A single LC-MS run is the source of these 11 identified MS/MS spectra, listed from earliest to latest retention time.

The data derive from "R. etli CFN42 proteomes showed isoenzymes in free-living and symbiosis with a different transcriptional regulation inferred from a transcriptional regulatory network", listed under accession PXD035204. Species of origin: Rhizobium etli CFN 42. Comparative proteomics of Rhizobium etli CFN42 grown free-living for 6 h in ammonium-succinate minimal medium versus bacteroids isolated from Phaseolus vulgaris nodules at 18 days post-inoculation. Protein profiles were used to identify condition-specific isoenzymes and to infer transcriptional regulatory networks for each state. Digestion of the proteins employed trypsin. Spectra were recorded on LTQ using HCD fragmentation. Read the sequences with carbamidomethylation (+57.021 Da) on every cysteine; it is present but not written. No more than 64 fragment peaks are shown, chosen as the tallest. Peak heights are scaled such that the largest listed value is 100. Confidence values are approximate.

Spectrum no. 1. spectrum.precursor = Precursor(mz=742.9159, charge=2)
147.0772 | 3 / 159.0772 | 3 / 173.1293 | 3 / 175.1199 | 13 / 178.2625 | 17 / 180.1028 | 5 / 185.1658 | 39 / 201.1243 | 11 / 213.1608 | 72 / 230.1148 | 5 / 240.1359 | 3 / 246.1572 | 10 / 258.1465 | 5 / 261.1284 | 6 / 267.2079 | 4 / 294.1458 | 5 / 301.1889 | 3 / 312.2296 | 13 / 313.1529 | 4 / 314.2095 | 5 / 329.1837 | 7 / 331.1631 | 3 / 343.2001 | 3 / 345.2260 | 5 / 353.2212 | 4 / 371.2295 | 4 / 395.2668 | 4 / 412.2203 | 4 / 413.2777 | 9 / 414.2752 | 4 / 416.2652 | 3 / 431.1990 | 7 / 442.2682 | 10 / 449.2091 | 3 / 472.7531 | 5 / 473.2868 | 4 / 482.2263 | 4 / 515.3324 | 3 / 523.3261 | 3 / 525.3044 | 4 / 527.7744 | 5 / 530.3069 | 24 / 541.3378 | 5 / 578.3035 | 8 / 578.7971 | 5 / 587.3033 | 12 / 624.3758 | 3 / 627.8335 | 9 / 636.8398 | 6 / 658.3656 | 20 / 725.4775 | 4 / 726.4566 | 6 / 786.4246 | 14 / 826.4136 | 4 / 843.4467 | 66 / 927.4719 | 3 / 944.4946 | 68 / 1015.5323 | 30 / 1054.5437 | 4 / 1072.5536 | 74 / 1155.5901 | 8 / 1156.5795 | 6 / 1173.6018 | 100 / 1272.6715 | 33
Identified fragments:
internal-TG 159.0772
internal-VT-CO 173.1293
y1 175.1199
a2 185.1658
internal-VT 201.1243
b2 213.1608
internal-TGA 230.1148
internal-VTG-H2O 240.1359
y2 246.1572
internal-VTG 258.1465
b3 312.2296
internal-LVT 314.2095
internal-VTGA 329.1837
internal-TGAT 331.1631
y3 345.2260
internal-LVTG 371.2295
b4-H2O 395.2668
b4 413.2777
y4 416.2652
y10²⁺ 472.7531
y5 473.2868
b6-H2O 523.3261
y12-H2O²⁺ 527.7744
y6 530.3069
b6 541.3378
y13-H2O²⁺ 578.3035
y13-NH3²⁺ 578.7971
y13²⁺ 587.3033
b7-H2O 624.3758
y14-H2O²⁺ 627.8335
y14²⁺ 636.8398
y7 658.3656
y8 786.4246
y9-NH3 826.4136
y9 843.4467
y10-NH3 927.4719
y10 944.4946
y11 1015.5323
y12-H2O 1054.5437
y12 1072.5536
y13-H2O 1155.5901
y13-NH3 1156.5795
y13 1173.6018
y14 1272.6715
Ranked matches:
1. VLVTGATGQQGGAVAR [99%]
Elemental formula: C62H109N21O21
Matched intensity: 88%
Backbone bonds with an ion: 14 of 15
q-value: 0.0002
Precursor neutral mass: 1483.817 Da

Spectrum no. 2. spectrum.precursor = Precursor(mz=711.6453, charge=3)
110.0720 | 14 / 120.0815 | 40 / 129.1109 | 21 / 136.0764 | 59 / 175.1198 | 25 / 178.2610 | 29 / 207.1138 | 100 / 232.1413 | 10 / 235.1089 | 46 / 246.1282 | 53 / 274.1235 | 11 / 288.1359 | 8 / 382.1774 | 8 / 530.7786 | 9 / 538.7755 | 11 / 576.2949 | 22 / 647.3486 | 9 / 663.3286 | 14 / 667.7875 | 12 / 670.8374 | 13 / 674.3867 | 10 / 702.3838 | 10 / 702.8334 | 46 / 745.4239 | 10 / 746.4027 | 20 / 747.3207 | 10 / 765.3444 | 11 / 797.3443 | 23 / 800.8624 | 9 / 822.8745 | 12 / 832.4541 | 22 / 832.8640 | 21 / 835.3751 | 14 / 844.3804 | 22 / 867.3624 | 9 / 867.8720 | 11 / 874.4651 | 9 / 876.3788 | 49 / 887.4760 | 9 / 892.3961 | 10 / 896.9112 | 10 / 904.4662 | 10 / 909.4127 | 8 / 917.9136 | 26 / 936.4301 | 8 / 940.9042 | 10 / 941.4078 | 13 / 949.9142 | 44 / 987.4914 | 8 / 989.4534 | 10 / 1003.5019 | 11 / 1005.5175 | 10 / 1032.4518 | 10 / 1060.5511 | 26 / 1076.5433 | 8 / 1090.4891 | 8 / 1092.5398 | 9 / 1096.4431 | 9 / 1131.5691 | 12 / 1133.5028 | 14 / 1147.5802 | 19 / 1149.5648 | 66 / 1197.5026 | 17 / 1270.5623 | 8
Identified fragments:
immonium H 110.0720
immonium F 120.0815
immonium Y 136.0764
y1 175.1198
a2 207.1138
b2 235.1089
b3 382.1774
y7 663.3286
y13²⁺ 667.7875
y16-CH4SO²⁺ 765.3444
y16²⁺ 797.3443
y17-CH4SO²⁺ 800.8624
y17²⁺ 832.8640
y9 835.3751
y18-CH4SO²⁺ 844.3804
y18-NH3²⁺ 867.8720
y18²⁺ 876.3788
y19-CH4SO²⁺ 917.9136
b9 936.4301
y19-H2O²⁺ 940.9042
y19-NH3²⁺ 941.4078
y19²⁺ 949.9142
y11-CH4SO 1032.4518
y12-CH4SO 1133.5028
b11 1197.5026
y13-CH4SO 1270.5623
Ranked matches:
1. AYFSATSAHTCTGDGGGM(+15.99)VAR [99%]
Elemental formula: C87H133N27O32S2
Matched intensity: 51%
Backbone bonds with an ion: 10 of 20
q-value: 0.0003
Precursor neutral mass: 2131.914 Da

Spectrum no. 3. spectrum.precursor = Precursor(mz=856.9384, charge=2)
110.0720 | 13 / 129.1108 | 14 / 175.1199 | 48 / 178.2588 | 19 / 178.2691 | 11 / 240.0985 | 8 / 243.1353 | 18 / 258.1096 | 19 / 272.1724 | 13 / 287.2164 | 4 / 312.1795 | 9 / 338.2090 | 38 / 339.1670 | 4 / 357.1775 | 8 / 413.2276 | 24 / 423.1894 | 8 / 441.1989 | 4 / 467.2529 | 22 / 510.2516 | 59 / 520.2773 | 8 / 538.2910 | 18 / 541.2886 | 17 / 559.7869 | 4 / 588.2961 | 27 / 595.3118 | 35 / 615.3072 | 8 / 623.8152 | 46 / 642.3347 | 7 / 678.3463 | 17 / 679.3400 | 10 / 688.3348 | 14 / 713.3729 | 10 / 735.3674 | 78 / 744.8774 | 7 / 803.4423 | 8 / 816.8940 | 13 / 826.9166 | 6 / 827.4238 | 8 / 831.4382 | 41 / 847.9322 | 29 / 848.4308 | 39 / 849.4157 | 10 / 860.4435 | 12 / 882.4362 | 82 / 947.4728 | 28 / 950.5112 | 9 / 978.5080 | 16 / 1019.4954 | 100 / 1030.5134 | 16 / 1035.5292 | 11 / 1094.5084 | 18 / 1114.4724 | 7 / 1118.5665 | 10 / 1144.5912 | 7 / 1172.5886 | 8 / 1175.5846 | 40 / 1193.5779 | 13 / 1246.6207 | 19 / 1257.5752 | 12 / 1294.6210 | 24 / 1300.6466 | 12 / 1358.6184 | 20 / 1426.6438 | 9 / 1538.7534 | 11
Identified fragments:
immonium H 110.0720
y1 175.1199
internal-EAG-H2O 240.0985
internal-LE 243.1353
internal-EAG 258.1096
y2 312.1795
b3 338.2090
internal-EAGV 357.1775
y3 413.2276
b4 467.2529
y8²⁺ 510.2516
b5-H2O 520.2773
b5 538.2910
y4 541.2886
y9²⁺ 559.7869
y10²⁺ 588.2961
b6 595.3118
y11-NH3²⁺ 615.3072
y11²⁺ 623.8152
y5 678.3463
y12²⁺ 688.3348
y6 735.3674
y13²⁺ 744.8774
a8 803.4423
b8 831.4382
p-H2O²⁺ 847.9322
p-NH3²⁺ 848.4308
y7 882.4362
a9 950.5112
b9 978.5080
y8 1019.4954
b10 1035.5292
y9 1118.5665
a11 1144.5912
b11 1172.5886
y10 1175.5846
y11 1246.6207
b12 1300.6466
b14 1538.7534
Ranked matches:
1. (-17.03)-QLLEAGVHFGHQTHR [99%]
Elemental formula: C76H113N25O21
Matched intensity: 77%
Backbone bonds with an ion: 13 of 14
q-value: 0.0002
Precursor neutral mass: 1711.862 Da

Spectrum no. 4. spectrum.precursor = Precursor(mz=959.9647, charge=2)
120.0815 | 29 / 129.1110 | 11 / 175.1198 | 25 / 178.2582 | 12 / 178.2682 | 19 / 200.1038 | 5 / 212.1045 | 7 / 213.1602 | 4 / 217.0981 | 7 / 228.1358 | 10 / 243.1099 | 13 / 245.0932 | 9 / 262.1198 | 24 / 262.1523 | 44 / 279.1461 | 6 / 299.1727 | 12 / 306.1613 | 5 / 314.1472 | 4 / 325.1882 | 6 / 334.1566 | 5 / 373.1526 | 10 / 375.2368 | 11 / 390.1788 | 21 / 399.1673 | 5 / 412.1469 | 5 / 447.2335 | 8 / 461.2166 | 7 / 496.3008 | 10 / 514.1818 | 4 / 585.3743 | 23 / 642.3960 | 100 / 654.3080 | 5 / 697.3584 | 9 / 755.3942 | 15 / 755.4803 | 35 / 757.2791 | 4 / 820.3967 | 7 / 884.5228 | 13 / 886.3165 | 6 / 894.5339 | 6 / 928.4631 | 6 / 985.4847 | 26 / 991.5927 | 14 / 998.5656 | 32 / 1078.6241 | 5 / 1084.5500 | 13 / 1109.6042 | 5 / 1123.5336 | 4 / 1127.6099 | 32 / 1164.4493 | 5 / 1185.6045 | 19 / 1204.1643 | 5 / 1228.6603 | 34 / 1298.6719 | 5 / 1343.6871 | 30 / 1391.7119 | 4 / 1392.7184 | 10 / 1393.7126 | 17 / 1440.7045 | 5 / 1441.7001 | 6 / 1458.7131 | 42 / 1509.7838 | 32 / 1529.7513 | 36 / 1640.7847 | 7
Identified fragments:
immonium F 120.0815
y1 175.1198
internal-QA 200.1038
internal-NQ 243.1099
b2-NH3 245.0932
b2 262.1198
y2 262.1523
internal-NQA 314.1472
b3-NH3 373.1526
y3 375.2368
b3 390.1788
b4 461.2166
y5 585.3743
y6 642.3960
y7 755.4803
y15-H2O²⁺ 820.3967
y8 884.5228
y9 998.5656
y10-H2O 1109.6042
y10 1127.6099
b10 1164.4493
y11 1228.6603
y12 1343.6871
y13-H2O 1440.7045
y13-H2O M+1 1441.7001
y13 1458.7131
y14 1529.7513
y15-NH3 1640.7847
Ranked matches:
1. FNQADDTENEIGPLISR [99%]
Elemental formula: C81H127N23O31
Matched intensity: 64%
Backbone bonds with an ion: 14 of 16
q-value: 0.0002
Precursor neutral mass: 1917.915 Da

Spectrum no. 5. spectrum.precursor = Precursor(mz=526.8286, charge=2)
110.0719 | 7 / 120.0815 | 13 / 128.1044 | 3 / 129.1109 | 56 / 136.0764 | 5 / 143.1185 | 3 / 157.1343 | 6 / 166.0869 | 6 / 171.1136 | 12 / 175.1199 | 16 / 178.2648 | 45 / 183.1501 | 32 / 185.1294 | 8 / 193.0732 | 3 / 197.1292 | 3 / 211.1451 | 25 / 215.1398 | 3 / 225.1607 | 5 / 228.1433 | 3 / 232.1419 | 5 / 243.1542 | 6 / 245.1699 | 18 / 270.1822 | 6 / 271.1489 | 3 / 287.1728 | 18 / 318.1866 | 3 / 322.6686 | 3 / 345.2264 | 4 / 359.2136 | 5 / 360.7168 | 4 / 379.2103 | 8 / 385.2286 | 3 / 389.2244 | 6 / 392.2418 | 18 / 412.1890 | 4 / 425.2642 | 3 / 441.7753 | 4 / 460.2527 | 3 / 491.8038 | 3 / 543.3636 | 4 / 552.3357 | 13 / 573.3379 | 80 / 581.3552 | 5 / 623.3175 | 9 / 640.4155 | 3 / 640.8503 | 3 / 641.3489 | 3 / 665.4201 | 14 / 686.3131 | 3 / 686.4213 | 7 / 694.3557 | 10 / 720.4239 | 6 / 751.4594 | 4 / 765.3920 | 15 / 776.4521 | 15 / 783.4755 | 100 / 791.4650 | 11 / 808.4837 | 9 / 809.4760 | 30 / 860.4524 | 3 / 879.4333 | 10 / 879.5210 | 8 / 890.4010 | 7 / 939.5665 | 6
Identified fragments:
a2 143.1185
b2 171.1136
y1 175.1199
b3 270.1822
y5²⁺ 287.1728
y7²⁺ 392.2418
y8²⁺ 441.7753
y5 573.3379
y6 686.4213
y7 783.4755
y9 939.5665
Ranked matches:
1. LGVPLPTLSR [95%]
Elemental formula: C48H85N13O13
Matched intensity: 36%
Backbone bonds with an ion: 6 of 9
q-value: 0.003
Precursor neutral mass: 1051.643 Da

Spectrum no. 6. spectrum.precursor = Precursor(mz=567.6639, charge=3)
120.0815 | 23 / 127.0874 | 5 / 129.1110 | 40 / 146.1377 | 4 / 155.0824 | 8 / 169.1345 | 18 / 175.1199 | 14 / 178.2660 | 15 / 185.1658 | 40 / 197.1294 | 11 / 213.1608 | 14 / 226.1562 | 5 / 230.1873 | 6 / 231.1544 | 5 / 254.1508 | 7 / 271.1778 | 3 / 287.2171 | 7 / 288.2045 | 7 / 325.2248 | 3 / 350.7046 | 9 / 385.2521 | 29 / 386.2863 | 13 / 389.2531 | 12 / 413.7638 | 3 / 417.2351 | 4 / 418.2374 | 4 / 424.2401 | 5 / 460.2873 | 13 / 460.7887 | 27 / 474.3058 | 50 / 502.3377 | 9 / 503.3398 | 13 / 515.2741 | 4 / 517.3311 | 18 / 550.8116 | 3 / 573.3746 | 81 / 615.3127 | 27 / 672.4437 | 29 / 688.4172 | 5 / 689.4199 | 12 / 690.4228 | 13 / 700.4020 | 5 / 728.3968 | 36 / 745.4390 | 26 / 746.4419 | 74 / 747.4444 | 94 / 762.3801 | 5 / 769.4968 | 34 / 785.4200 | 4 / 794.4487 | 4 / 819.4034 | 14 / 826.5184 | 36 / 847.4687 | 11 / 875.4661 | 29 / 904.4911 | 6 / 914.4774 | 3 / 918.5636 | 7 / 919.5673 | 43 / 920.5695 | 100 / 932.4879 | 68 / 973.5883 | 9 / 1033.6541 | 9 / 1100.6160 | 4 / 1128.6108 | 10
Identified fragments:
immonium F 120.0815
y1 175.1199
internal-GPV 254.1508
y2-NH3 271.1778
y2 288.2045
y7²⁺ 385.2521
y8²⁺ 413.7638
y4 474.3058
b9²⁺ 515.2741
y5 573.3746
b5 615.3127
y6 672.4437
a6 700.4020
b6 728.3968
y7 769.4968
y14²⁺ 794.4487
y8 826.5184
a7 847.4687
b7 875.4661
a8 904.4911
b8-H2O 914.4774
b8 932.4879
y9 973.5883
a10 1100.6160
b10 1128.6108
Ranked matches:
1. ISREEIFGPVVSVIR [99%]
Elemental formula: C77H129N21O22
Matched intensity: 43%
Backbone bonds with an ion: 10 of 14
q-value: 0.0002
Precursor neutral mass: 1699.970 Da

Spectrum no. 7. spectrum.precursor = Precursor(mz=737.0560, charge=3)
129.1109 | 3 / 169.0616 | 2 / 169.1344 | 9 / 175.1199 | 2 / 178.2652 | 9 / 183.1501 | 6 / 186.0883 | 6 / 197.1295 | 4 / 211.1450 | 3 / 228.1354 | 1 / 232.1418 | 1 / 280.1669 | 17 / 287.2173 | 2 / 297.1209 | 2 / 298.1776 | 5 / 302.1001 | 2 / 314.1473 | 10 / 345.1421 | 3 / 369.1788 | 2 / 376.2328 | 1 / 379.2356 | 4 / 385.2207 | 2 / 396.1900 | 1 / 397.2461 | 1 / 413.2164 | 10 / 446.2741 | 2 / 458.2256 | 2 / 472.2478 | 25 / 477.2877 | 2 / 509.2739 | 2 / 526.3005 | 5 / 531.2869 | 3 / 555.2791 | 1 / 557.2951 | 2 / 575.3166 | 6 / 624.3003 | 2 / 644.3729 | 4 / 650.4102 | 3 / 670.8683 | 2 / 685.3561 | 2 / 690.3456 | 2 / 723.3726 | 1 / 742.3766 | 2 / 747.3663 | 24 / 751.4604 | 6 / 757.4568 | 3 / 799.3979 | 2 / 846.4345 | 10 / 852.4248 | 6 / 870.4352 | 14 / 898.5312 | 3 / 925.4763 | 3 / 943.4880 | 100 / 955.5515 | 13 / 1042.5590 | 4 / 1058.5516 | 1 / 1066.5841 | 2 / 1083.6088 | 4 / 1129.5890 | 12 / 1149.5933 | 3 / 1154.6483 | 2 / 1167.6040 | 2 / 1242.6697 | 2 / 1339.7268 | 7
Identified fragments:
b2-NH3 169.0616
internal-VP-CO 169.1344
y1 175.1199
internal-PI-CO 183.1501
b2 186.0883
internal-VP 197.1295
internal-PI 211.1450
internal-QV 228.1354
y2 232.1418
internal-PIS-H2O 280.1669
b3-NH3 297.1209
internal-PIS 298.1776
internal-GDE 302.1001
b3 314.1473
internal-DTGA 345.1421
internal-PVGD 369.1788
a4 385.2207
b4-NH3 396.1900
internal-PISV 397.2461
b4 413.2164
y4 446.2741
y9²⁺ 472.2478
b5-NH3 509.2739
b5 526.3005
y5 575.3166
b6-NH3 624.3003
y6 690.3456
b7 742.3766
y7 747.3663
b8 799.3979
y8 846.4345
b9-H2O 852.4248
b9 870.4352
y9-H2O 925.4763
y9 943.4880
y10 1042.5590
y11 1129.5890
b12-H2O 1149.5933
b12 1167.6040
y12 1242.6697
y13 1339.7268
Ranked matches:
1. GQQVIDTGAPISVPVGDETLGR [99%]
Elemental formula: C94H157N27O34
Matched intensity: 81%
Backbone bonds with an ion: 18 of 21
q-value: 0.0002
Precursor neutral mass: 2208.146 Da

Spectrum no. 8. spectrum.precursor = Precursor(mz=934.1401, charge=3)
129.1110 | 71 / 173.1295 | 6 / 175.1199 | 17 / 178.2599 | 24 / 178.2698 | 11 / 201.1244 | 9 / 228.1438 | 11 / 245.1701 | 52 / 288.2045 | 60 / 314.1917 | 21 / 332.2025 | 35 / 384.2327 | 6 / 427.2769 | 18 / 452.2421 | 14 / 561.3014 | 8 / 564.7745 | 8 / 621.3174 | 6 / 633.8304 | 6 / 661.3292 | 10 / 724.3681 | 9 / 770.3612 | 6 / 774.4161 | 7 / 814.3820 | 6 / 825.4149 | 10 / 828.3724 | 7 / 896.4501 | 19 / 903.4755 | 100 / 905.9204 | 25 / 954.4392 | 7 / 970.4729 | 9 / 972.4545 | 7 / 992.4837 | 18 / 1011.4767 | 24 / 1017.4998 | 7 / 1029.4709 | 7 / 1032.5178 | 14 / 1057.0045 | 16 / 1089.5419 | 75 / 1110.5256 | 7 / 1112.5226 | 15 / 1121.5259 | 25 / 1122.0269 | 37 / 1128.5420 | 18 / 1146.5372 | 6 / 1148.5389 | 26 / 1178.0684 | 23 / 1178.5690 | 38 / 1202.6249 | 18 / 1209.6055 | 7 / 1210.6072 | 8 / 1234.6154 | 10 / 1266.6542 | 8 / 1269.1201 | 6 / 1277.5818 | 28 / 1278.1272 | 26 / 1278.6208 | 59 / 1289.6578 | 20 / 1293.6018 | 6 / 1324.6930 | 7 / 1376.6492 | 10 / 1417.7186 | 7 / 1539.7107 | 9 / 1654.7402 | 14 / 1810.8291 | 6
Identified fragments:
y1 175.1199
y8²⁺ 452.2421
y8 903.4755
b10-H2O 954.4392
b10 972.4545
b11 1029.4709
y9 1032.5178
y10 1089.5419
b12-H2O 1110.5256
b12 1128.5420
y11 1202.6249
y12 1289.6578
y13 1417.7186
Ranked matches:
1. GTPVNM(+15.99)GEAVGVIAAQSIGEPGTQLTMR [90%]
Elemental formula: C117H198N34O41S2
Matched intensity: 26%
Backbone bonds with an ion: 10 of 27
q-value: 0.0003
Precursor neutral mass: 2799.398 Da

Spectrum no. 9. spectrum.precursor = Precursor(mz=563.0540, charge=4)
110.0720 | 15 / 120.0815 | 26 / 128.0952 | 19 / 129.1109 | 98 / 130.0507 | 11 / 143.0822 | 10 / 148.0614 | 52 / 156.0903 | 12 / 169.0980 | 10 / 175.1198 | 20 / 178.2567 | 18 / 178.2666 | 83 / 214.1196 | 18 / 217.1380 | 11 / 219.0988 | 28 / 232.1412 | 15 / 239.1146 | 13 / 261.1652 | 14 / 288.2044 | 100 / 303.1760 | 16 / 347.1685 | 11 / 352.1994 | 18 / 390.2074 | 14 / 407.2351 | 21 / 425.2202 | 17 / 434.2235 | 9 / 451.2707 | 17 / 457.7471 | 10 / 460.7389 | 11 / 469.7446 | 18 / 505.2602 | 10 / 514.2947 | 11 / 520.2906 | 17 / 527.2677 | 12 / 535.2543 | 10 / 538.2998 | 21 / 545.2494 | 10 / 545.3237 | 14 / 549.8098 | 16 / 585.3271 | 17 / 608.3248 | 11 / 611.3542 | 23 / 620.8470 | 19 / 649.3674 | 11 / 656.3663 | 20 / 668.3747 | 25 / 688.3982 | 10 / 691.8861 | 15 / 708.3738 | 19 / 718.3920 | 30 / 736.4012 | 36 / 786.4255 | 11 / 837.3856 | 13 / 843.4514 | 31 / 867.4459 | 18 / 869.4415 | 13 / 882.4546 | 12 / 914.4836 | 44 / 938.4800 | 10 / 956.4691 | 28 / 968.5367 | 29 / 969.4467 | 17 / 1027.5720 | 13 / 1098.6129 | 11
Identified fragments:
immonium H 110.0720
immonium F 120.0815
internal-AA 143.0822
y1 175.1198
internal-AAA 214.1196
b2 239.1146
y2 288.2044
b3 352.1994
b8-H2O²⁺ 425.2202
b8²⁺ 434.2235
b4 451.2707
y8²⁺ 457.7471
b9-H2O²⁺ 460.7389
b9²⁺ 469.7446
b10²⁺ 505.2602
y9²⁺ 514.2947
b5-H2O 520.2906
b5 538.2998
y10²⁺ 549.8098
y11²⁺ 585.3271
y12²⁺ 620.8470
y5 649.3674
y13²⁺ 656.3663
y14²⁺ 691.8861
b7-H2O 718.3920
b7 736.4012
y6 786.4255
y7 843.4514
b8 867.4459
y8 914.4836
b9 938.4800
y9 1027.5720
y10 1098.6129
Ranked matches:
1. THLVSPTMAAAAAIAGHFVDIR [99%]
Elemental formula: C100H161N29O28S
Matched intensity: 49%
Backbone bonds with an ion: 17 of 21
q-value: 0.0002
Precursor neutral mass: 2248.187 Da

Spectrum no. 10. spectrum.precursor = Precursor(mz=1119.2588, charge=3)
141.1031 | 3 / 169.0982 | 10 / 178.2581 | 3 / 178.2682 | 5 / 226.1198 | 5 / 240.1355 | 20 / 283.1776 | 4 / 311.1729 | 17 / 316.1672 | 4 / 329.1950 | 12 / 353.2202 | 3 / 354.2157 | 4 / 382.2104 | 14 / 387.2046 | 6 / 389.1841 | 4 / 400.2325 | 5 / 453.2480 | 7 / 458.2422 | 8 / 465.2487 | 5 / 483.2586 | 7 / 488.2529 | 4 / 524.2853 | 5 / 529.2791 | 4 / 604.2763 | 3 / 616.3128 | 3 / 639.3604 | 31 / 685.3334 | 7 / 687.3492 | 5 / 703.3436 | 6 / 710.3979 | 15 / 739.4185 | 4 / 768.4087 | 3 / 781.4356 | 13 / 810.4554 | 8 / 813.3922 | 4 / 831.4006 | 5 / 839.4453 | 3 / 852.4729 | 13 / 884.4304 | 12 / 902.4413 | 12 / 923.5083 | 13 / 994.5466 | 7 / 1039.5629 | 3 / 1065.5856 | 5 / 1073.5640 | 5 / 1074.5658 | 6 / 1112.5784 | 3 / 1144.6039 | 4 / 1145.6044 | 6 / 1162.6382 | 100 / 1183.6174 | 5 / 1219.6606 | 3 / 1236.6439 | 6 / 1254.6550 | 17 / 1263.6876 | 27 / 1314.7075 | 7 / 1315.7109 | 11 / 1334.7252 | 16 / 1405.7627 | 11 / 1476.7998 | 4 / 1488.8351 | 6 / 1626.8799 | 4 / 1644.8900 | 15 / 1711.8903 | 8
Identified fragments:
internal-AP-CO 141.1031
internal-AP 169.0982
internal-PQ 226.1198
internal-AAP 240.1355
internal-AAPA 311.1729
internal-PAF 316.1672
y3 329.1950
internal-APIA 353.2202
internal-PAAAA 382.2104
internal-APAF 387.2046
internal-PQY 389.1841
y4 400.2325
internal-PAAAAA 453.2480
internal-PAFAA 458.2422
internal-PAAAPG 465.2487
internal-PAAAAT 483.2586
internal-PQYV 488.2529
b6 604.2763
internal-PQYVQ 616.3128
y7 639.3604
b7-H2O 685.3334
internal-PQYVQA 687.3492
b7 703.3436
y8 710.3979
y9 781.4356
b8-H2O 813.3922
b8 831.4006
y10 852.4729
b9-H2O 884.4304
b9 902.4413
y11 923.5083
y12 994.5466
y13 1065.5856
b11 1112.5784
y14-NH3 1145.6044
y14 1162.6382
b12 1183.6174
b13-H2O 1236.6439
b13 1254.6550
y15 1263.6876
y16 1334.7252
y17 1405.7627
y18 1476.7998
y20-H2O 1626.8799
y20 1644.8900
b18 1711.8903
Ranked matches:
1. GGTPQYVQAPIAAPAFAAPAAAATPAAAAAAPAAAPGR [99%]
Elemental formula: C151H235N43O44
Matched intensity: 85%
Backbone bonds with an ion: 22 of 37
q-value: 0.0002
Precursor neutral mass: 3354.755 Da

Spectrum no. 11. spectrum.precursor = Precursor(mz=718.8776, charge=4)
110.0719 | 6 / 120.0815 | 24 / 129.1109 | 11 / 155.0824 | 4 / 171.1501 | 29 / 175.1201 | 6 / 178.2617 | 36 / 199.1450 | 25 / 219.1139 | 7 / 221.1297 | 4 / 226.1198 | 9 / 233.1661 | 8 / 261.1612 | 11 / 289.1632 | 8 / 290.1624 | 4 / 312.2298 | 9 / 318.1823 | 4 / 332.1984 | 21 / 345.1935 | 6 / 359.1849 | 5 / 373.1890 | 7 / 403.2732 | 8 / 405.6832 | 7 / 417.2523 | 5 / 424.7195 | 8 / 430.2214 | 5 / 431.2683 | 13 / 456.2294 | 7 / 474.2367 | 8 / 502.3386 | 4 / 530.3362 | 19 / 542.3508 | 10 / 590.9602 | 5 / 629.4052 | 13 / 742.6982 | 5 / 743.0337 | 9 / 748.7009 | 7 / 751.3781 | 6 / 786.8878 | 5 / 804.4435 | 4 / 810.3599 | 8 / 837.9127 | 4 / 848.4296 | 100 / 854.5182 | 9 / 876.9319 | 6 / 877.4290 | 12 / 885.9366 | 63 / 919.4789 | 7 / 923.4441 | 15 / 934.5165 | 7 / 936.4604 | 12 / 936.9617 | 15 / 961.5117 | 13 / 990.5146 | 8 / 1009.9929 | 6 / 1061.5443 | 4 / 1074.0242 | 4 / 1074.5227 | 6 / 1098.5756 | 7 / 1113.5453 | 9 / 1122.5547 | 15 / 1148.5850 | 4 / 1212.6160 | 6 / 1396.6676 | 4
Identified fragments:
immonium H 110.0719
immonium F 120.0815
internal-PG 155.0824
a2 171.1501
y1 175.1201
b2 199.1450
internal-FA 219.1139
internal-PGA 226.1198
internal-LF-CO 233.1661
internal-LF 261.1612
y2 289.1632
b3 312.2298
internal-FAV 318.1823
internal-LFA 332.1984
internal-PGAF 373.1890
y7²⁺ 424.7195
internal-VLFA 431.2683
internal-PGAFT 474.2367
a5 502.3386
b5 530.3362
y15³⁺ 590.9602
b6 629.4052
y20³⁺ 748.7009
y6 751.3781
y13²⁺ 786.8878
y7 848.4296
b9 854.5182
y15-H2O²⁺ 876.9319
y15-NH3²⁺ 877.4290
y15²⁺ 885.9366
y16²⁺ 936.4604
y16²⁺ M+1 936.9617
y8 961.5117
y17²⁺ 1009.9929
y19²⁺ 1074.0242
y19²⁺ M+1 1074.5227
y9 1098.5756
y20-H2O²⁺ 1113.5453
y20²⁺ 1122.5547
y10 1212.6160
Ranked matches:
1. VVLFAVPGAFTPTCSLNHLPGYLENR [99%]
Elemental formula: C132H202N34O36S
Matched intensity: 75%
Backbone bonds with an ion: 16 of 25
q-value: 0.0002
Precursor neutral mass: 2871.481 Da